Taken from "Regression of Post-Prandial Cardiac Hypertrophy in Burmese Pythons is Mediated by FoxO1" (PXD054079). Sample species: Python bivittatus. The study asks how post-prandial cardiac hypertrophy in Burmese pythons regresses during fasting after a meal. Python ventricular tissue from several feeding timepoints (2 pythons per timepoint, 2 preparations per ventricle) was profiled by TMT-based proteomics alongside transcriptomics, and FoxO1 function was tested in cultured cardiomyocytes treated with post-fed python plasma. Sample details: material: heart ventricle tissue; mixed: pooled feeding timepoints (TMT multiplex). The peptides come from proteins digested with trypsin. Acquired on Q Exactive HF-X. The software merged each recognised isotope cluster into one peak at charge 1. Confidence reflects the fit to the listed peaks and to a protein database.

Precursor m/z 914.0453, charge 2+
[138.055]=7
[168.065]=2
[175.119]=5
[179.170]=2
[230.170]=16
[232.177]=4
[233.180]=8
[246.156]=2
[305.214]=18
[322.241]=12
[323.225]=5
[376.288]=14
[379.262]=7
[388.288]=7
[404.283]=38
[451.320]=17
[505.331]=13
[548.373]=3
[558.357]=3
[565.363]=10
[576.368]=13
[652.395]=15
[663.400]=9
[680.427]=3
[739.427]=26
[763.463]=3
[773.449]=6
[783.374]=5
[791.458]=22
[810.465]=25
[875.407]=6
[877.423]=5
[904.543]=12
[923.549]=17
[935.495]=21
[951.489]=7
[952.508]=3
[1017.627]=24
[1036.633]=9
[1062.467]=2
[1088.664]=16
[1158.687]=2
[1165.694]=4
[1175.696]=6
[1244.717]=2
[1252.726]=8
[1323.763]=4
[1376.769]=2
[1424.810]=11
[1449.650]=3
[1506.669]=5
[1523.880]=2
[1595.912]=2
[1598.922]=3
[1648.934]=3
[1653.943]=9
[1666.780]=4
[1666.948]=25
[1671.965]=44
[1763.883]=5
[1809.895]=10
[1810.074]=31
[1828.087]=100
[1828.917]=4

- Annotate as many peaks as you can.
  m/z 451.32: y1
m/z 565.36: y2
m/z 652.40: y3
m/z 739.43: y4
m/z 810.47: y5
m/z 923.55: y6
m/z 1036.63: y7
m/z 404.28: b1
m/z 505.33: b2
m/z 576.37: b3
m/z 663.40: b4
m/z 791.46: b5
m/z 904.54: b6
m/z 1017.63: b7
m/z 1088.66: b8
m/z 1175.70: b9
m/z 1376.77: b11
m/z 558.36: b3-H2O
m/z 773.45: b5-H2O
m/z 1244.72: b10-H2O
m/z 376.29: a1
m/z 548.37: a3
m/z 763.46: a5
m/z 305.21: intact tag

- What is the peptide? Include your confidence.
  [TMTpro]-VTASQLLASSNK[TMTpro] (secure)

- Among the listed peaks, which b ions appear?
  b1, b2, b3, b4, b5, b6, b7, b8, b9 and b11.

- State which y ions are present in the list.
  y1, y2, y3, y4, y5, y6 and y7.

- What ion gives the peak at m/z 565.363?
  The ion at m/z 565.363 is y2, corresponding to the last 2 residues (NK), charge 1+.